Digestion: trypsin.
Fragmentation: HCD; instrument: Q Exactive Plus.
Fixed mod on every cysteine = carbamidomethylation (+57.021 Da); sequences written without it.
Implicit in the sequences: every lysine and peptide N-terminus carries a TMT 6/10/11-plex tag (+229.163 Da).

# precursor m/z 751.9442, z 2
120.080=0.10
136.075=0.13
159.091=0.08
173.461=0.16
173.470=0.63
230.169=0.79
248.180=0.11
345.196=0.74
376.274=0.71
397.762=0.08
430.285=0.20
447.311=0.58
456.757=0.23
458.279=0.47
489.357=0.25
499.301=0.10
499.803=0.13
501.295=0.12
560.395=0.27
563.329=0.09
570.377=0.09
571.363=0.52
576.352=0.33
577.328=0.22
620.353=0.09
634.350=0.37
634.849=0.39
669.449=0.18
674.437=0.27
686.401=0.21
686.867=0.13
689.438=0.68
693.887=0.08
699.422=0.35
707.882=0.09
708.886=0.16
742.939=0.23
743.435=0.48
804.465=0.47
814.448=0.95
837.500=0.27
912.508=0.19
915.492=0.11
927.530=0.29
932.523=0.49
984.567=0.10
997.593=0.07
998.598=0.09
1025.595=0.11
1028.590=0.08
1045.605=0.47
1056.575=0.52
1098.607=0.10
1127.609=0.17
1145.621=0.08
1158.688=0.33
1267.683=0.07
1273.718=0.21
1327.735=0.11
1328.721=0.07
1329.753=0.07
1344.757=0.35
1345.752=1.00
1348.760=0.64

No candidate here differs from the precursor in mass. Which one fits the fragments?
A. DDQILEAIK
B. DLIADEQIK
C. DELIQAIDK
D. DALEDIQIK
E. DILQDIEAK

Best fit: E
Tally of matched b and y ions: 8 for A, 9 for B, 4 for C, 5 for D and 16 for E.

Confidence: 0.99
Identified fragments: 376.27: y1 +K, 447.31: y2 +A, 576.35: y3 +E, 689.44: y4 +I, 804.47: y5 +D, 932.52: y6 +Q, 1045.61: y7 +L, 1158.69: y8 +I, 345.20: b1 +D, 458.28: b2 +I, 571.36: b3 +L, 699.42: b4 +Q, 814.45: b5 +D, 927.53: b6 +I, 1056.58: b7 +E, 1127.61: b8 +A, 915.49: y6-NH3, 430.29: a2, 742.94: prec-H2O++, 743.44: prec-NH3++, 230.17: cleaved tag